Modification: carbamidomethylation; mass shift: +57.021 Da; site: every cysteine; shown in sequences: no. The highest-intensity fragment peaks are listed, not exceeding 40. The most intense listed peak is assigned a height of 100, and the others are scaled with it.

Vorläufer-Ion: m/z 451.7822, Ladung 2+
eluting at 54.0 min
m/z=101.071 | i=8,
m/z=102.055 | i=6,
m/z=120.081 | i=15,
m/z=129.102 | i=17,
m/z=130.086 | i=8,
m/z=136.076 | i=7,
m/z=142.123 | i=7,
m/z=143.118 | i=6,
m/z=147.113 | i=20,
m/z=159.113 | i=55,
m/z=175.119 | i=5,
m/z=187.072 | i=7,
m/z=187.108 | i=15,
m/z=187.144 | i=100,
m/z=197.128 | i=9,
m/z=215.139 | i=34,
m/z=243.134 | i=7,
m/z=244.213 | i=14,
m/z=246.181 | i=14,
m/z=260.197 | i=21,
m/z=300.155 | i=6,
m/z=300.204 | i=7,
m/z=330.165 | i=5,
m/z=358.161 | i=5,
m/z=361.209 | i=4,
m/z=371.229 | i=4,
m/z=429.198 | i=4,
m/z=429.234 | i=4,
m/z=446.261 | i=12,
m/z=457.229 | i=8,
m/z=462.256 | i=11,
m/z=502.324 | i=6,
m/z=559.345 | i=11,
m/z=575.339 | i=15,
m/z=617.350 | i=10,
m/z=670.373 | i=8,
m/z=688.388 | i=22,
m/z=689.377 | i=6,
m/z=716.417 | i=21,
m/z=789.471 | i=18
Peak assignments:
| m/z | ion |
|---|---|
| 147.113 | y1 |
| 246.181 | y2 |
| 361.209 | y3 |
| 462.256 | y4 |
| 575.339 | y5 |
| 789.471 | y7 |
| 215.139 | b2 |
| 129.102 | y1-H2O |
| 130.086 | y1-NH3 |
| 197.128 | b2-H2O |
| 187.144 | a2 |
| 330.165 | internal-LTD |
| 429.234 | internal-LTDV |
Assignment: ITILTDVK, probability 99%
Modifications: none
Monoisotopic mass: 901.5484 Da
Matched intensity: 46%
Cleavages seen: 7 of 7
Observed mass: 901.550 Da

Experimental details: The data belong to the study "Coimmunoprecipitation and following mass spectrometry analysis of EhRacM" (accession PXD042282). Taxonomy: Entamoeba histolytica HM-1:IMSS. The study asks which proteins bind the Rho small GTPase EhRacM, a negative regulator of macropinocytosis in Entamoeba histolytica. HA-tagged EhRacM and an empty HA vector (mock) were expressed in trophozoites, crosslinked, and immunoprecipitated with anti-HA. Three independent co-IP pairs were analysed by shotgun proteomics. Conditions of this sample: strain: HM-1:IMSS; material: trophozoites; genotype: empty vector (pEhEx-HA mock); treatment: DSP crosslinking; medium: BIS medium; extract: anti-HA co-immunoprecipitation eluate. Proteolysis: trypsin. Analysis was carried out on Orbitrap Fusion Lumos.